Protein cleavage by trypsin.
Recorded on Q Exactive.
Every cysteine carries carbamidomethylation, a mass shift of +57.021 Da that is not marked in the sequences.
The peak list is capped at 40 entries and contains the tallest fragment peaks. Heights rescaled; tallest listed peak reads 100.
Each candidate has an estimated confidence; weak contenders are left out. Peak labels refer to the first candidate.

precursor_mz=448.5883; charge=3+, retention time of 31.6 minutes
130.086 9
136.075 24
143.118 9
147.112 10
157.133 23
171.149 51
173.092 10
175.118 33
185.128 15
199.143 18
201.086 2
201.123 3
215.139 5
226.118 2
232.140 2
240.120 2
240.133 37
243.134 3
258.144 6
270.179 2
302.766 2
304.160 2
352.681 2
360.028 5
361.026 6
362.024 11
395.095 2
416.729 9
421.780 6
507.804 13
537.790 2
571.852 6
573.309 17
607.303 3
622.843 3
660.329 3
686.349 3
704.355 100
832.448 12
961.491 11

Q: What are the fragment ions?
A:
| m/z | ion |
|---|---|
| 175.118 | y(1)+ |
| 304.160 | y(2)+ |
| 607.303 | y(5)+ |
| 704.355 | y(6)+ |
| 352.681 | y(6)++ |
| 832.448 | y(7)+ |
| 416.729 | y(7)++ |
| 961.491 | y(8)+ |
| 537.790 | y(9)++ |
| 573.309 | y(10)++ |
| 622.843 | y(11)++ |
| 199.143 | b(2)+ |
| 270.179 | b(3)+ |
| 686.349 | y(6)-H2O+ |
| 171.149 | a(2)+ |
| 157.133 | AL-CO internal |
| 185.128 | AL internal |
| 215.139 | LE-CO internal |
| 240.133 | EK-H2O internal |
| 243.134 | LE internal |
| 258.144 | EK internal |

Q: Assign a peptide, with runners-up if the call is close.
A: VVALEKPTTTER (99%)

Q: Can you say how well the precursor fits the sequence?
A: Compared with the calculated m/z (448.5892), the error amounts to -1.9 ppm.